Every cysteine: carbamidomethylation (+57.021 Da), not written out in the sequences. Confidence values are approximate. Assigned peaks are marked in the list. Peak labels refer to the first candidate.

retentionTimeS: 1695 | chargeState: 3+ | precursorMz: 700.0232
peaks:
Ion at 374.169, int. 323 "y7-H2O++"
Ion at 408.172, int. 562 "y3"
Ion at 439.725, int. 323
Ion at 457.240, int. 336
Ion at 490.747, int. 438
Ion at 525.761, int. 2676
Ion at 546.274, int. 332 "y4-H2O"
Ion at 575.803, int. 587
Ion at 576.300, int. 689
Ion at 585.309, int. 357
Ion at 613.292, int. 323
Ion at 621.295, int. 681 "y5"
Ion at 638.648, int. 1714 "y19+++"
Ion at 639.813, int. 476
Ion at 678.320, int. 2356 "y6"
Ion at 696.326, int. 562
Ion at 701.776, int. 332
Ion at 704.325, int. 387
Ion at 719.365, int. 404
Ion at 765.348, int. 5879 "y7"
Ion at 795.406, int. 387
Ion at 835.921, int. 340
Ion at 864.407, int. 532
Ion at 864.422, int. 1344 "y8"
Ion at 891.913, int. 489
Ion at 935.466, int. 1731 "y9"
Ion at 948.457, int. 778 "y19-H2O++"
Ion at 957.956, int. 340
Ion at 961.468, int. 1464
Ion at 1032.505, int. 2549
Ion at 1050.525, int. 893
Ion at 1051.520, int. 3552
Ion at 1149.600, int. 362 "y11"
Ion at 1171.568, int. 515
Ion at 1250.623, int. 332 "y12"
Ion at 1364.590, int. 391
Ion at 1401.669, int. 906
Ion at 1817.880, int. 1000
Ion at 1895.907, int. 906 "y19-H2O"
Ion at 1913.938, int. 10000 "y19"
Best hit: AIPTGVDHGTITAVSGGRPYE
Chance of being right: 0.50
Other candidates: AIPTGVDHGTTIAVSGGRPYE (0.40)

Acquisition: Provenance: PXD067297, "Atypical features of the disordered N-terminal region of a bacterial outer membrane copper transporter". Source species: Caulobacter vibrioides NA1000. Sample conditions: strain: NA1000; medium: PYE. The digest was prepared with trypsin. Recorded on timsTOF Pro.